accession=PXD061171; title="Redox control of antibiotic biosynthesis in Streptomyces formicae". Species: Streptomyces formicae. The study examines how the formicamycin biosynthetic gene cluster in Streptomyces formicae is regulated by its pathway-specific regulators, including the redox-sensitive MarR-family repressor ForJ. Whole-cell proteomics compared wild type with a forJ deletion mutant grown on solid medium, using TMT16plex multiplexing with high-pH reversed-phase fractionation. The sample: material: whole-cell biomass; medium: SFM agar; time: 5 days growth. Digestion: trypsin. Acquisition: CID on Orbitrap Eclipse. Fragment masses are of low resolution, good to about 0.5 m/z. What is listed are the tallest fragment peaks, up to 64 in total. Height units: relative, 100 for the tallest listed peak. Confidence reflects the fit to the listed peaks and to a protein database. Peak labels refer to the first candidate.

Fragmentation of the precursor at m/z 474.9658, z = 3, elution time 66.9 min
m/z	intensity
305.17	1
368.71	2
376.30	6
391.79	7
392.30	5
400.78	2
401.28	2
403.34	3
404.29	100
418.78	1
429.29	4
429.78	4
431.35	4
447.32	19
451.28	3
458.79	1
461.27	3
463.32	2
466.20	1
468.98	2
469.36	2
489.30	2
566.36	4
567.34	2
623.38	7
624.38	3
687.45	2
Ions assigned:
mz,ion
451.28,y1 +K(tmtpro)
566.36,y2 +D
623.38,y3 +G
489.30,b2 +(tmtpro)-LA
687.45,b4 +PT
400.78,b5++ +L
429.29,b6++ +G
391.79,b5-H2O++
461.27,a2
567.34,y2 iso1
624.38,y3 iso1
Peptide call: (tmtpro)-LAPTLGDK(tmtpro)
Reliability: 90%
Mods: a TMTpro tag on the N-terminus and a TMTpro tag on K8; Chemical formula: C52[13C]14H113N11[15N]4O18; Precursor mass error: +1.2 ppm; Matched intensity: 20%; Bonds covered: 5 of 7; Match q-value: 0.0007; Species: Streptomyces formicae; Residues the ladder does not order: L1-A2, P3-T4